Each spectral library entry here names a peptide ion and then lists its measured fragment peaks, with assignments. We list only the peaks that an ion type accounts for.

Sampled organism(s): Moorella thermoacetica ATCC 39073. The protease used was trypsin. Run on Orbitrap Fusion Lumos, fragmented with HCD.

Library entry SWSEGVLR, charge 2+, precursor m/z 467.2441
[158.092,22] y1-NH3
[159.092,46] Imm-W
[175.119,185] y1
[185.165,128] int(VL-CO)
[189.087,15] int(SE-CO)
[213.160,19] int(VL)
[217.081,16] int(SE)
[246.124,403] a2
[271.175,42] y2-NH3
[274.120,138] b2
[288.202,50] y2
[321.683,20] y6-H2O 2+
[373.174,16] int(SEGV)
[387.270,18] y3
[444.293,187] y4
[555.326,17] y5-H2O
[573.335,122] y5
[642.350,34] y6-H2O
[660.368,999] y6
[846.451,16] y7
Confidence: very strong